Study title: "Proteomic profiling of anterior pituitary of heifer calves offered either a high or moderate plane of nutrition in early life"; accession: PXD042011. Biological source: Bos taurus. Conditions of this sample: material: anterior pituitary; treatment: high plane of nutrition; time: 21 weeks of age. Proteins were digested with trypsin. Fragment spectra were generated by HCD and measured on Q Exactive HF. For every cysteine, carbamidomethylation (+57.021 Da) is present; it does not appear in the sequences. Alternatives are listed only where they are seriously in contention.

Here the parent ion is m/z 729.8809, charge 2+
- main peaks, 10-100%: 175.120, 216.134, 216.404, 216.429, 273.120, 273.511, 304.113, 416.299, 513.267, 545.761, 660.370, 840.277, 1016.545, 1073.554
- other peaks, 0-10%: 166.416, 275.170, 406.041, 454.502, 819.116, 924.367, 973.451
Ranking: {"SGQLGLQDEDLRK": "90%"}
PTMs: none; Molecular formula: C60H103N19O23; Monoisotopic mass: 1457.7474 Da; Mass error: -0.1 ppm; Intensity explained: 29%; Bond coverage: 5 of 12; From protein: Secretogranin-2 (SCG2, P20616); Position in protein: 284-296; Taxon: Bos taurus; Order taken from the database: S1-Q3, L6-D8, E9-D10, L11-K13
Fragment ions: 273.12 is b3, 416.30 is y3, 660.37 is y5, 1016.55 is y8, 1073.55 is y9